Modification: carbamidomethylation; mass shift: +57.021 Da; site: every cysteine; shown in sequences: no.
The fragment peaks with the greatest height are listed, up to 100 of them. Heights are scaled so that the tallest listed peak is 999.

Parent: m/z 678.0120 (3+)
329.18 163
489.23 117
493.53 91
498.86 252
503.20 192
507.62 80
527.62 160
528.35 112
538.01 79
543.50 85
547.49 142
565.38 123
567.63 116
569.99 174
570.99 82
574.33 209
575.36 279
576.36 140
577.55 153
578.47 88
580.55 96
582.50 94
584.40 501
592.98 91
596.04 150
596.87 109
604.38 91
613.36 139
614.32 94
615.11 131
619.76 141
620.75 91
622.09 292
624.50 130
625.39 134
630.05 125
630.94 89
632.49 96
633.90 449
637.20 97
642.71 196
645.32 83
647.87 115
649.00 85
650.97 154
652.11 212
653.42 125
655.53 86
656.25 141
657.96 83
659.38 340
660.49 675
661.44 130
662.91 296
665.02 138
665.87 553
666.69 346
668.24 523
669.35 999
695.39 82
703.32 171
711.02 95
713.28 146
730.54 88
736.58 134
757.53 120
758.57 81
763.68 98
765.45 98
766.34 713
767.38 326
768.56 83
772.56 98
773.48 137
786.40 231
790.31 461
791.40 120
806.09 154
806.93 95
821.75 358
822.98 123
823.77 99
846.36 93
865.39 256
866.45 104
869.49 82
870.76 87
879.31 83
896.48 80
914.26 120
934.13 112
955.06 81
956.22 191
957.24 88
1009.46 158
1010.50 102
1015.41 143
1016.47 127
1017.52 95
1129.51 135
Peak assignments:
503.20: y4+
565.38: b11++
574.33: y5+
660.49: y13++
703.32: y6+
713.28: b6+
765.45: b15++
790.31: y7+
791.40: y7+ isotope
1015.41: b9+
1129.51: b11+
Top hit: EQQITIQSSGGLSEADIQK (near certain)
Modifications: none; Elemental formula: C84H142N24O34; Calculated monoisotopic mass: 2031.0120 Da; Precursor error: +1.1 ppm; Matched intensity: 14%; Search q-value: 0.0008; Protein: Uncharacterized protein (KP509_08G030000, A0A8T2UF86); Protein positions: 553-571; Species: Ceratopteris richardii; Precursor neutral mass: 2031.014 Da; Order not shown by the fragments: E1-I6, Q7-S9, D16-K19

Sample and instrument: Organism(s): Ceratopteris richardii. Recorded for this sample: run type: fraction series; material: frond extract; extract: native extract, size exclusion chromatography. Enzyme used for proteolysis: trypsin. The experiment used Orbitrap Fusion as its mass spectrometer. The fragment scans are low resolution (about ±0.5 m/z).